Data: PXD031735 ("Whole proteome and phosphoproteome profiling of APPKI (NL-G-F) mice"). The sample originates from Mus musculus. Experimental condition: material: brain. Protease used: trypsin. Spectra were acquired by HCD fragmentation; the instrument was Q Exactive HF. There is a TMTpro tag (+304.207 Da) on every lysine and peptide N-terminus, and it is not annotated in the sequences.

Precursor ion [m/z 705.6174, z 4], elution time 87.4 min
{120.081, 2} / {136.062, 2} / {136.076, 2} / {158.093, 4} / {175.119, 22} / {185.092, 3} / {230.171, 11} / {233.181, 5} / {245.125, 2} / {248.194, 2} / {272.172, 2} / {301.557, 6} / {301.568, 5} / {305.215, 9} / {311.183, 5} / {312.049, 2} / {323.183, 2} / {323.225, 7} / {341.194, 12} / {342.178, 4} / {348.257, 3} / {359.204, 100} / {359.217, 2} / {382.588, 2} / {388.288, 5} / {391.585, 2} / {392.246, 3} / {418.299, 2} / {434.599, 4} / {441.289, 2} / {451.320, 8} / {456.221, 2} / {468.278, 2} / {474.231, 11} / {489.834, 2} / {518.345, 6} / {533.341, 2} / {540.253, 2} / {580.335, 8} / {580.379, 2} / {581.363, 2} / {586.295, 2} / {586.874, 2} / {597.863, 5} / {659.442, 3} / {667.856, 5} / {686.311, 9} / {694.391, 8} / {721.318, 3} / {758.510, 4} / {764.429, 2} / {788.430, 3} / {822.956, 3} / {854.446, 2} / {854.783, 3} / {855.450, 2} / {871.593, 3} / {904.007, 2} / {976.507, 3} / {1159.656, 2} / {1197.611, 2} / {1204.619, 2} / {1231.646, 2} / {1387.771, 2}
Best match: SGKYDLDFKS[Phospho]PDDPSR
Confidence: 99%
Modifications: phosphorylation on S10
Elemental formula: C103[13C]21H195N24[15N]6O41P
Error: +1.6 ppm
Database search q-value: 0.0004
Taxon: Mus musculus
Neutral mass: 2818.440 Da
What each peak is: [(175.119, "y1"), (359.204, "y3"), (474.231, "y4"), (686.311, "y6"), (392.246, "b1"), (441.289, "b3^2"), (1159.656, "b5"), (580.335, "b5^2"), (1387.771, "b7"), (694.391, "b7^2"), (158.093, "y1-NH3"), (245.125, "y2-NH3"), (341.194, "y3-H2O"), (342.178, "y3-NH3"), (456.221, "y4-H2O"), (667.856, "y9-H3PO4^2"), (185.092, "internal PS"), (580.379, "internal FK"), (120.081, "Imm-F"), (136.076, "Imm-Y"), (305.215, "tag ion")]